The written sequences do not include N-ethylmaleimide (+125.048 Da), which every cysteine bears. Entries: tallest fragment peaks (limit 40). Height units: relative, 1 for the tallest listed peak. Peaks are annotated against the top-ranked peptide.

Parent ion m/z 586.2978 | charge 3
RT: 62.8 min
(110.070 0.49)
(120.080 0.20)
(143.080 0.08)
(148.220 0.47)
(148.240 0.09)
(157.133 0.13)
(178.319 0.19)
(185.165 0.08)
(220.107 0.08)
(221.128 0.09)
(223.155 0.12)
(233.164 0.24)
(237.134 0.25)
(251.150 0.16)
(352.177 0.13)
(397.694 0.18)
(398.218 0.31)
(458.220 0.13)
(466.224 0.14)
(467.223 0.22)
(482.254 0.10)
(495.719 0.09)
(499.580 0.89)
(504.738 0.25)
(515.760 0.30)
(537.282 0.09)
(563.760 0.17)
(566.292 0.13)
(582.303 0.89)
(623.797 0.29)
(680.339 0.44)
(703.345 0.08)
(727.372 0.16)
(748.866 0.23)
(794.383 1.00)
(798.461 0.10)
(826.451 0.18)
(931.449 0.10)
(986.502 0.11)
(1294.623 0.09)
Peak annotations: 582.30 y4 | 794.38 y6 | 397.69 y6^2 | 931.45 y7 | 466.22 y7^2 | 515.76 y8^2 | 623.80 y10^2 | 680.34 y11^2 | 748.87 y12^2 | 499.58 y12^3 | 398.22 b3 | 727.37 b6 | 826.45 b7 | 482.25 b8^2 | 233.16 a2 | 223.16 internal-IH-CO | 237.13 internal-VH | 251.15 internal-IH | 467.22 internal-HITD | 110.07 imm. H | 120.08 imm. F
Possible identities:
1) FIHITDVHPDPFYR (confidence 99%)
Chemical formula: C84H117N21O21
Matched intensity: 73%
Bonds covered: 7 of 13
Neutral mass: 1755.872 Da
Stretches of unproven order: F1-I2, T5-D6, P9-D10, P11-R14

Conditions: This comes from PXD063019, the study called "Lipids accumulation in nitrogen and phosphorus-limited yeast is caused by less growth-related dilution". Organisms in this study: Yarrowia lipolytica and Rhodotorula toruloides. Sample details: strain: IFO0880; material: cells; method: label-free data-dependent acquisition, Orbitrap Fusion Lumos. Digestion: trypsin. Precursors were fragmented using HCD.